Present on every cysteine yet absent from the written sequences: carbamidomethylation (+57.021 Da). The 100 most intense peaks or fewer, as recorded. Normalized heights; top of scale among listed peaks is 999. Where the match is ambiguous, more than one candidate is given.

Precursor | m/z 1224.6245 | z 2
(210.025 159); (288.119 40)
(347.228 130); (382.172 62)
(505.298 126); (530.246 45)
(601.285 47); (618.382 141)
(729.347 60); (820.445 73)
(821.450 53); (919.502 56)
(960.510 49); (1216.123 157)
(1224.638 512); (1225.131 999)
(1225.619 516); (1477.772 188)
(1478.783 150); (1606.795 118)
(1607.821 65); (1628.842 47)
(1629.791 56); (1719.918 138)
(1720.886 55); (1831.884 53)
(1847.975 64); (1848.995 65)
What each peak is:
b3	288.119
y3	347.228
y5	505.298
b5	530.246
b6	601.285
y6	618.382
b7	729.347
y8	820.445
y8 M+1	821.450
y9	919.502
precursor-NH3 2+	1216.123
y14	1477.772
y14 M+1	1478.783
b15	1628.842
y16	1719.918
y17	1847.975
Proposed peptides: {"ASELEAQLESSKQQVSDLSASLK": "highly likely"}
Modified residues: none; Molecular formula: C102H174N28O41; Monoisotopic mass: 2447.2391 Da; Precursor error: -1.9 ppm; Intensity explained: 36%; Backbone bonds with an ion: 10 of 22; Precursor neutral mass: 2447.234 Da

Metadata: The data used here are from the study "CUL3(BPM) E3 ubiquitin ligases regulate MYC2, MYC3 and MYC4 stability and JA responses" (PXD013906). Sample from Arabidopsis thaliana. Recorded for this sample: material: seedlings; genotype: 35S:GFP-BPM6 overexpression; extract: co-immunoprecipitation. Protease: trypsin. Spectra were acquired on Q Exactive.